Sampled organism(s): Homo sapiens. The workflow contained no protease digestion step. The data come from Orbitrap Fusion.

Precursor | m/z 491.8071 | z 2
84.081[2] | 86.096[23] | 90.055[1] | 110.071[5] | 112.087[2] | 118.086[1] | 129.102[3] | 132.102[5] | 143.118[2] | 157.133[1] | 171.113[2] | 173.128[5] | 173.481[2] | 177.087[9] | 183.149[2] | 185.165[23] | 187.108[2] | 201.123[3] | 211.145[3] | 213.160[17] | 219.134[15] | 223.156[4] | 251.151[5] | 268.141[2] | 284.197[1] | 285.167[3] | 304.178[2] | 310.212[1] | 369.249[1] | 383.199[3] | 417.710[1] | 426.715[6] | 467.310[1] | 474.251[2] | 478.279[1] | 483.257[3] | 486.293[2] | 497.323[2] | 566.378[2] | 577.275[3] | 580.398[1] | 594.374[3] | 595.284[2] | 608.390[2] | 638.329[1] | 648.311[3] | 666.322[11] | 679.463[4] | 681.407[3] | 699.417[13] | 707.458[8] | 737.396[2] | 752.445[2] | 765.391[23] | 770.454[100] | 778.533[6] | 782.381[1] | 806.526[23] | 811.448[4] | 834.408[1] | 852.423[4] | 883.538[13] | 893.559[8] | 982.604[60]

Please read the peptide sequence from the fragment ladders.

A precursor at m/z 491.8071 with charge 2+ means a neutral mass of 981.600 Da.

y series from the C-terminal end, starting value H2O + H+ (19.018):
y1 90.055: +71.037 = A
y2 177.087: +87.032 = S
y? 486.293: +309.206 = an unresolved gap
y? 699.417: +213.124 = a mass that would fit G + R, or N + V
y? 770.454: +71.037 = A
y? 883.538: +113.084 = L/I
Delta (MH+ - last y): 99.07 = V

b series (read from the N-terminus; start 1.007, a proton):
b2 213.160: +212.153 = a mass that would fit L/I + V
b3 284.197: +71.037 = A
b5 497.323: +213.126 = a mass that would fit G + R, or N + V
b6 594.374: +97.051 = P
b7 707.458: +113.084 = L/I
b8 806.526: +99.068 = V
b9 893.559: +87.033 = S
Remainder from the last b ion to MH+ minus water: 71.04 = A

Result: VLA<213.126>PLVSA, incomplete where a mass is shown. Any L could be I.

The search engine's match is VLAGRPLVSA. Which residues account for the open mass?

- GR: calculated 213.123, observed 213.126
Total: 981.597 Da calculated, 981.600 Da from the precursor.

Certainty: 0.99
Matched peaks:
90.055: y1
177.087: y2
486.293: y5
699.417: y7
770.454: y8
883.538: y9
213.160: b2
284.197: b3
497.323: b5
594.374: b6
707.458: b7
806.526: b8
893.559: b9
681.407: y7-H2O
752.445: y8-H2O
185.165: a2
566.378: a6
679.463: a7
778.533: a8
982.604: precursor
183.149: internal PL-CO
187.108: internal VS
211.145: internal PL
285.167: internal AGR
310.212: internal PLV
86.096: L/I immonium
112.087: R-NH3 immonium